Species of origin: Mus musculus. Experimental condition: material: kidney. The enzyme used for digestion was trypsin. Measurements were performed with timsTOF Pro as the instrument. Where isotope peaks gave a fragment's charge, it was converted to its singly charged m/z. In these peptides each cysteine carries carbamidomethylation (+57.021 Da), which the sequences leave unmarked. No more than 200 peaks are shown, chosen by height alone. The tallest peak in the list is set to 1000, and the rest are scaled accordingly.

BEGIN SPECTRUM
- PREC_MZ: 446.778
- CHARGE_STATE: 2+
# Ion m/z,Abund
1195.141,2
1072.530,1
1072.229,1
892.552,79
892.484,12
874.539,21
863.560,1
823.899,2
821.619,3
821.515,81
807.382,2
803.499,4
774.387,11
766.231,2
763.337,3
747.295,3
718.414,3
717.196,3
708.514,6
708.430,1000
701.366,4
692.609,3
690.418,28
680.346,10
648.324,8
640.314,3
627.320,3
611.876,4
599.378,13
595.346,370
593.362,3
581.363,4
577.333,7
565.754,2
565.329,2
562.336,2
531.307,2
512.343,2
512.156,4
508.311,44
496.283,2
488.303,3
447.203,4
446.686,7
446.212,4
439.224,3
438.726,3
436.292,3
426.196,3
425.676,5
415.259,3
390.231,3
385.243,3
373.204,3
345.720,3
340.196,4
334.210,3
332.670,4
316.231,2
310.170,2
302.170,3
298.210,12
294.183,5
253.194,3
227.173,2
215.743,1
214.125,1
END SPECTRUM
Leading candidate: ALLSK[hydroxyisobutyryl]FK
Estimated probability: 0.90
PTMs: hydroxyisobutyrylation on K5 | Calculated mass: 891.5430 Da | Bonds covered: 5 of 6 | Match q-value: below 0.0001 | From protein: Microsomal triglyceride transfer protein large subunit (Mttp, O08601) | Neutral mass: 891.541 Da
Marked peaks: 227.17 [LL internal]; 294.18 [y2]; 298.21 [b3]; 302.17 [SK[hydroxyisobutyryl] internal]; 385.24 [b4]; 415.26 [LSK[hydroxyisobutyryl] internal]; 508.31 [y3]; 577.33 [y4-H2O]; 581.36 [b5-H2O]; 595.35 [y4]; 599.38 [b5]; 690.42 [y5-H2O]; 708.43 [y5]; 803.50 [y6-H2O]; 821.52 [y6]; 892.55 [parent]